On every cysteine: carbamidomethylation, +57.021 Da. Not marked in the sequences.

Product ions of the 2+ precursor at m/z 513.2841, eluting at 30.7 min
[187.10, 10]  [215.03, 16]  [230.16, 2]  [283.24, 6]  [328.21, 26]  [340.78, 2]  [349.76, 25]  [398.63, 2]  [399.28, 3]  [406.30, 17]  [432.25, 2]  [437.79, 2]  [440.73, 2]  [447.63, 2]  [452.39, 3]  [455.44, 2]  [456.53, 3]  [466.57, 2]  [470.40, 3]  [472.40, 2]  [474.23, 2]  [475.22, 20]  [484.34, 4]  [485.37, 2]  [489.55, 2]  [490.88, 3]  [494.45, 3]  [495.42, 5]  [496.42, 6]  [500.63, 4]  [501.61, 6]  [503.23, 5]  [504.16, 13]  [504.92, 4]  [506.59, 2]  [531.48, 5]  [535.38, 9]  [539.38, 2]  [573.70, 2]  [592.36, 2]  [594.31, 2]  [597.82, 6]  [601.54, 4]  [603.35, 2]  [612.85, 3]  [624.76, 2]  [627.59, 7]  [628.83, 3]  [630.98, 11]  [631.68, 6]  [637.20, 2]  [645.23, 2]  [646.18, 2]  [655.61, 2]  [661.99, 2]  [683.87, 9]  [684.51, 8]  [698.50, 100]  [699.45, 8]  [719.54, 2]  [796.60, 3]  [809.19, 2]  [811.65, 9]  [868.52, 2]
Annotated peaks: 187.10 = a2, 215.03 = b2, 328.21 = b3, 349.76 = y6++, 406.30 = y7++, 472.40 = y4, 504.16 = precursor-H2O++, 698.50 = y6, 699.45 = y6 isotope, 811.65 = y7
Possible identities:
1) DVIPETPVR (98%)
Modifications: none | Chemical formula: C45H76N12O15 | Theoretical neutral mass: 1024.5553 Da | Precursor mass error: -1.6 ppm | Protein match: Uncharacterized HTH-type transcriptional regulator YvaP (yvaP, O32238) | Residues: 67-75

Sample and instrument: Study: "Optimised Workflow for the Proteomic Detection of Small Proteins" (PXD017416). The sample analysed here came from Bacillus subtilis subsp. subtilis str. 168. Experimental condition: strain: 168 trp+; material: cells (intracellular proteins); extract: Arg-C digest; method: LTQ Orbitrap Elite, CID. Fragmentation was carried out by CID. Fragment tolerance: 0.5 m/z.